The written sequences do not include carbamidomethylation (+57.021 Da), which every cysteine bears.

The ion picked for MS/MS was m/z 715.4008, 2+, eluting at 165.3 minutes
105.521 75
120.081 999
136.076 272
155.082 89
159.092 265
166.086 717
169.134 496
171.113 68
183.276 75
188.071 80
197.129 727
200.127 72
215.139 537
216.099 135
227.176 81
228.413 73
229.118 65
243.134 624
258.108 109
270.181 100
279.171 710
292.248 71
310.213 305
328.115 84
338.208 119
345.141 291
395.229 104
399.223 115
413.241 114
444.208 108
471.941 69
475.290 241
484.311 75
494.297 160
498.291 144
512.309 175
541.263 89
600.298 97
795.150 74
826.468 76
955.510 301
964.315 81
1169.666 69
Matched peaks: 166.086 y1 +F, 279.171 y2 +L, 475.290 y4 +PV, 243.134 b2 +EI, 413.241 b4 +IG, 512.309 b5 +V, 826.468 b8 +VSQ, 955.510 b9 +E, 1169.666 y11-18, 338.208 b3-18, 395.229 b4-18, 494.297 b5-18, 215.139 a2, 484.311 a5, 169.134 int(PV-28), 171.113 int(IG), 197.129 int(PV), 216.099 int(SQ), 227.176 int(II), 258.108 int(QE), 270.181 int(IGV), 310.213 int(PVL), 345.141 int(SQE), 444.208 int(VSQE), 120.081 imm F
First choice: EIIGVVSQEPVLF, near certain
Mods: none | Calculated mass: 1428.7864 Da | Precursor mass error: +0.4 ppm | Explained intensity: 80% | Residues the ladder does not order: E1-I2, I3-G4, V6-Q8, P10-V11

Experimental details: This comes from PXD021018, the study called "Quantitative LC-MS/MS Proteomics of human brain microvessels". Sample: Homo sapiens. Conditions of this sample: material: brain microvessels; extract: tryptic peptides (FASP). Proteolysis: trypsin. Fragmentation was carried out by HCD, with Q Exactive HF as the instrument.